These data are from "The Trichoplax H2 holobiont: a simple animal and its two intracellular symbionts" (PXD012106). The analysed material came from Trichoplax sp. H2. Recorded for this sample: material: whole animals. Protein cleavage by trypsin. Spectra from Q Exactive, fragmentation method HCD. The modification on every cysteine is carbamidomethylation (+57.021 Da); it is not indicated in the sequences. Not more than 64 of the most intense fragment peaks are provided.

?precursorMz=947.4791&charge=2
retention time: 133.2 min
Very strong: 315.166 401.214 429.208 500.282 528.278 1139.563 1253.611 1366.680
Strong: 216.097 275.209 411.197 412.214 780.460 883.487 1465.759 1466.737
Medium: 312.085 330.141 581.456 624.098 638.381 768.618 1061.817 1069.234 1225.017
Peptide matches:
1. GGVSGAVINEDDAATYVKK	probable
Modifications: none; Chemical formula: C81H132N22O30; Precursor error: -2.3 ppm; Intensity explained: 80%; Bonds covered: 7 of 18; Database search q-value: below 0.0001; Measured neutral mass: 1892.944 Da; Order not shown by the fragments: G1-A6, E10-D12, T15-V17
Fragment ions:
m/z 1366.680: y12
m/z 1253.611: y11
m/z 429.208: b6
m/z 528.278: b7
m/z 401.214: a6
m/z 500.282: a7
m/z 1139.563: y10
m/z 315.166: int(VSGA)
m/z 1465.759: y13
m/z 411.197: b6-H2O
m/z 275.209: y2
m/z 216.097: int(SGA)
m/z 780.460: y7
m/z 638.381: y5